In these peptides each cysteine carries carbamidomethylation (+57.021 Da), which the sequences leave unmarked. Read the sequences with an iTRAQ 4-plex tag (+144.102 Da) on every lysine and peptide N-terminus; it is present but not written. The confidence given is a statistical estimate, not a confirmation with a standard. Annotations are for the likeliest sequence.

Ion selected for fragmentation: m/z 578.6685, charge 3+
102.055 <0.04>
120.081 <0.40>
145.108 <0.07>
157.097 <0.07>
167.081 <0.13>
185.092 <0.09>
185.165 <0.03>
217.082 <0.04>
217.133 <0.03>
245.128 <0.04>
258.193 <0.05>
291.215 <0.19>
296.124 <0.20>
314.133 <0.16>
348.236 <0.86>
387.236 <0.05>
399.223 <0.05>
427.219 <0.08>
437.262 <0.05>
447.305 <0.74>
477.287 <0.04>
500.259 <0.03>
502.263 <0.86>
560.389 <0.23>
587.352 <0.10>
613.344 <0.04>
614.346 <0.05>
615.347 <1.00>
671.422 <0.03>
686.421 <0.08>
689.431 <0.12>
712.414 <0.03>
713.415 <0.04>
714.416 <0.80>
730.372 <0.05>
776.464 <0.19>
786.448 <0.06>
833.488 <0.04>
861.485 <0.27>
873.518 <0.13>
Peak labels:
mz,ion
291.215,y1 +K
348.236,y2 +G
447.305,y3 +V
560.389,y4 +I
689.431,y5 +E
776.464,y6 +S
873.518,y7 +P
437.262,y7²⁺
258.193,b1 +L
387.236,b2 +E
502.263,b3 +D
615.347,b4 +L
714.416,b5 +V
861.485,b6 +F
671.422,y5-H2O
587.352,a4
686.421,a5
833.488,a6
157.097,int. VG
167.081,int. PS-H2O
185.092,int. PS
217.082,int. SE
217.133,int. FP-CO
245.128,int. FP
296.124,int. PSE-H2O
314.133,int. PSE
399.223,int. EIVG
427.219,int. PSEI
102.055,imm(E)
120.081,imm(F)
145.108,intact tag
Peptide candidates:
#1 LEDLVFPSEIVGK - 0.99
Mods: only the fixed ones
Chemical formula: C75[13C]6H132N16[15N]2O23
Calculated mass: 1732.9855 Da
Precursor mass error: -1.0 ppm
Matched intensity: 95%
Bond coverage: 12 of 12
Protein match: Small ribosomal subunit protein eS7 (Rps7, P62082)
Location: 130-142
Precursor neutral mass: 1732.984 Da

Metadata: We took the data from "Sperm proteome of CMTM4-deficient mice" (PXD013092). The sample under study is from Mus musculus. Conditions of this sample: material: sperm; itraq mix: Cmtm4 knockout and wild type. Proteins were digested with trypsin. Instrument of acquisition: Q Exactive.